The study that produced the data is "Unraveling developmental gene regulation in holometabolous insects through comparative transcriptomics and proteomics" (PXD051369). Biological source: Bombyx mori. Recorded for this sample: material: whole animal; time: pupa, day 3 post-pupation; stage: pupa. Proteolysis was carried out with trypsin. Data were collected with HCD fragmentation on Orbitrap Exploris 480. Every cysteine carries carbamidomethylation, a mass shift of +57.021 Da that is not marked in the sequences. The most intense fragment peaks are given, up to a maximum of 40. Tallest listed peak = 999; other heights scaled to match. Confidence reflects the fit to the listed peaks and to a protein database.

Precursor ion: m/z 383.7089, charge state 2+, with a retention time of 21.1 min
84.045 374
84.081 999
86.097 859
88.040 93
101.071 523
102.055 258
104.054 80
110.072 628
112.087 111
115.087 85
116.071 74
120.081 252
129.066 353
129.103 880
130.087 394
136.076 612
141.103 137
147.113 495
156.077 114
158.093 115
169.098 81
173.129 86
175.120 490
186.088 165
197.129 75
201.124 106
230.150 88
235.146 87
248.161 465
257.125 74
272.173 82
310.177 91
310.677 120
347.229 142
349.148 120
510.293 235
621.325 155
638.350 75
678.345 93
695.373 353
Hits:
1. AGQYVTK (99%)
Theoretical neutral mass: 765.4021 Da
Precursor error: +1.5 ppm
Intensity explained: 61%
Bond coverage: 6 of 6
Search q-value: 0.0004
Residues whose order the peaks leave open: none
Ions assigned: 84.045 -> imm(Q-NH3), 84.081 -> imm(K-NH3), 101.071 -> a2, 129.066 -> b2, 129.103 -> y1-H2O, 130.087 -> y1-NH3, 136.076 -> imm(Y), 147.113 -> y1, 230.150 -> y2-H2O, 248.161 -> y2, 257.125 -> b3, 310.677 -> y5-H2O^2, 347.229 -> y3, 510.293 -> y4, 621.325 -> y5-NH3, 638.350 -> y5, 678.345 -> y6-NH3, 695.373 -> y6